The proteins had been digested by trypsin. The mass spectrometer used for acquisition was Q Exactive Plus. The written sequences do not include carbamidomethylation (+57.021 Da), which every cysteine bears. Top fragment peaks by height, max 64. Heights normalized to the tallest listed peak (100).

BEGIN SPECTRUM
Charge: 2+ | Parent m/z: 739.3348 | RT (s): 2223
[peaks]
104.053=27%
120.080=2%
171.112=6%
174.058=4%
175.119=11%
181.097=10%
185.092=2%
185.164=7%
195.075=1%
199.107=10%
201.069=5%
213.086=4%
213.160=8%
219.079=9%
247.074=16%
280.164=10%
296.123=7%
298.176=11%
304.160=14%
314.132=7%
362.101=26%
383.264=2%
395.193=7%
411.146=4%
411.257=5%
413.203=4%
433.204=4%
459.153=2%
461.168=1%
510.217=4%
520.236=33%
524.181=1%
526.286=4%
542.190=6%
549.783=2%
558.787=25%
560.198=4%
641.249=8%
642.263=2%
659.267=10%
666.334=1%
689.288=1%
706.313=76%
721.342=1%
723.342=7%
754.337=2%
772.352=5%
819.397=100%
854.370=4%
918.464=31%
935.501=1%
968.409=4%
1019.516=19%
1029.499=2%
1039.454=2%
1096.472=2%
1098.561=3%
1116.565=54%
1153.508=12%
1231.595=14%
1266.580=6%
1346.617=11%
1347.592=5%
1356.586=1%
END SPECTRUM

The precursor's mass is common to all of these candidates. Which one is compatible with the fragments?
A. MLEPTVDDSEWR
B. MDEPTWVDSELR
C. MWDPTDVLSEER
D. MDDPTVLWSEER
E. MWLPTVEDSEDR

D. Ion matches (b and y): 2 for A, 4 for B, 5 for C, 18 for D and 2 for E.

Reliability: firm
Assigned peaks: Imm-M (104.053), internal PT-CO (171.112), y1+ (175.119), internal PT-H2O (181.097), internal DP-CO (185.092), internal VL-CO (185.164), internal PT (199.107), internal DP (213.086), internal VL (213.160), a2+ (219.079), b2+ (247.074), internal PTV-H2O (280.164), internal DPT-H2O (296.123), internal PTV (298.176), y2+ (304.160), internal DPT (314.132), b3+ (362.101), internal PTVL (411.257), internal DPTV (413.203), y3+ (433.204), b4+ (459.153), y4+ (520.236), b5-H2O+ (542.190), y9-H2O++ (549.783), y9++ (558.787), b5+ (560.198), b6+ (659.267), y5-NH3+ (689.288), y5+ (706.313), b7-H2O+ (754.337), b7+ (772.352), y6+ (819.397), y7+ (918.464), y8+ (1019.516), y9-H2O+ (1098.561), y9+ (1116.565), y10+ (1231.595), y11+ (1346.617)